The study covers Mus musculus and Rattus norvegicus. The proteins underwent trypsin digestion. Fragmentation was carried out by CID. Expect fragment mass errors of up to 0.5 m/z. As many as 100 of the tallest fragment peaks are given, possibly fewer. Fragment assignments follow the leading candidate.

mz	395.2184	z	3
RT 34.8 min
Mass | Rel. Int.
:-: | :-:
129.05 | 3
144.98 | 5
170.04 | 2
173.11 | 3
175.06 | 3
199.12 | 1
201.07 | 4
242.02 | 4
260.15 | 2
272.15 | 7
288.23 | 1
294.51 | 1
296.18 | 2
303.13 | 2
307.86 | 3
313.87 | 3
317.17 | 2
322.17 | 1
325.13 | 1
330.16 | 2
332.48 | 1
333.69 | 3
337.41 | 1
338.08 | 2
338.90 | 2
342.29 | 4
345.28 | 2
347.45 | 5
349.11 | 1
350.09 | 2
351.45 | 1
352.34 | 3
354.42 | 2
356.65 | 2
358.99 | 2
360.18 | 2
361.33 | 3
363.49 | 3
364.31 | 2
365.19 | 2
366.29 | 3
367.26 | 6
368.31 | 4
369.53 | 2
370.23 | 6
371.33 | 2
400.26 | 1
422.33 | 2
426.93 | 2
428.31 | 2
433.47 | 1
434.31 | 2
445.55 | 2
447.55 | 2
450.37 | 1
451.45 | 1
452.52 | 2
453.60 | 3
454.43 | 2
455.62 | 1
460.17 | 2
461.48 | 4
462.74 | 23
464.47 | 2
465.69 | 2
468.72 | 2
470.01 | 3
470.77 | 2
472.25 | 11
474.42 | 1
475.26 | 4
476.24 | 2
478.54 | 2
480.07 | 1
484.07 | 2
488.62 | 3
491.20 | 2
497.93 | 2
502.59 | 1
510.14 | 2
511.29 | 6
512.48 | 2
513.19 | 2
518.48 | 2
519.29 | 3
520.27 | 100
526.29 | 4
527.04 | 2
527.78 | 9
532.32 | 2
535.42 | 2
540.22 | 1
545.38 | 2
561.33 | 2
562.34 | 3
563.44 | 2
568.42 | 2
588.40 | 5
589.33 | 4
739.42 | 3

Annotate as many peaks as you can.
175.06 (y1) | 272.15 (y2) | 472.25 (y4) | 739.42 (y7) | 462.74 (y9^2) | 520.27 (y10^2) | 144.98 (b2)

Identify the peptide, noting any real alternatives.
GSDGKPGLSLPR
Certainty: confident, 99%